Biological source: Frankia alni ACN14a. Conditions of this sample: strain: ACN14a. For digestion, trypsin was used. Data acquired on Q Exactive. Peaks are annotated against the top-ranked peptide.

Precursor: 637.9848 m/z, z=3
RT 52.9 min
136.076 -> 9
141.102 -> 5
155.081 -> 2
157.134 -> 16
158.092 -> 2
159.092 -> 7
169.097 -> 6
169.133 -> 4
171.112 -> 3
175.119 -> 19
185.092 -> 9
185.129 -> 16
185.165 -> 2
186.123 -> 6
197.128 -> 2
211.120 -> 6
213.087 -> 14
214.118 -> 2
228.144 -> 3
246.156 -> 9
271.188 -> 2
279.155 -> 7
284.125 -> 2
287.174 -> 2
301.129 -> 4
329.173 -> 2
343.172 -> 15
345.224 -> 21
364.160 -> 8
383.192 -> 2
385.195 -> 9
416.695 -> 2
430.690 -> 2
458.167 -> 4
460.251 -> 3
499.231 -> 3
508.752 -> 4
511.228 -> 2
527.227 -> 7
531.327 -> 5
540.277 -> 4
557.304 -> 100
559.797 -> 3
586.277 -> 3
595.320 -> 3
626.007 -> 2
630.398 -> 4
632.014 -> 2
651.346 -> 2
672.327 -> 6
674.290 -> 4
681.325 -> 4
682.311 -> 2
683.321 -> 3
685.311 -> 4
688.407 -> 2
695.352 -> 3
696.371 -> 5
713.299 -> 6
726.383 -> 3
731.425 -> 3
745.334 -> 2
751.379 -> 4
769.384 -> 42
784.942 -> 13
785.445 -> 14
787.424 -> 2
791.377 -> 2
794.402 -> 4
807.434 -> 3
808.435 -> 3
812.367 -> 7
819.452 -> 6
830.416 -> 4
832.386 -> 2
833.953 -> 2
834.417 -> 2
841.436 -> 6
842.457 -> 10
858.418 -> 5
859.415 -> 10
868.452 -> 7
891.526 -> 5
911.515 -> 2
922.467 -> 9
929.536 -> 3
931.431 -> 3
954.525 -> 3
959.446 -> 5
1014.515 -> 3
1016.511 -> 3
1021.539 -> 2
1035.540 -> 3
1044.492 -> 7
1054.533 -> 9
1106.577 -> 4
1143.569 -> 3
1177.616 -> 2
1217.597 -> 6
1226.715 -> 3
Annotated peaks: 175.12 y1 +R, 345.22 y3 +AV, 460.25 y4 +D, 557.30 y5 +P, 279.16 y5++, 672.33 y6 +D, 769.38 y7 +P, 385.20 y7++, 868.45 y8 +V, 1054.53 y9 +W, 1217.60 y10 +Y, 185.13 b2 +LA, 695.35 b6, 858.42 b7 +Y, 1044.49 b8 +W, 1143.57 b9 +V, 158.09 y1-NH3, 751.38 y7-H2O, 540.28 b5-H2O, 157.13 a2, 830.42 a7, 169.13 int(VP-CO), 171.11 int(AV), 185.09 int(PD-CO), 197.13 int(VP), 213.09 int(PD), 284.13 int(PDA), 301.13 int(HY), 364.16 int(PEH), 383.19 int(PDAV), 511.23 int(FPEH), 527.23 int(PEHY), 586.28 int(HYWV), 713.30 int(PEHYW), 136.08 imm. Y, 159.09 imm. W
Top hit: LAFPEHYWVPDPDAVR
Assignment confidence: very high, 99%
Competing matches: n/a
Mass error: +0.5 ppm | Matched intensity: 58% | Taxon: Frankia alni | Measured neutral mass: 1910.933 Da | Order not shown by the fragments: L1-A2, F3-H6, A14-V15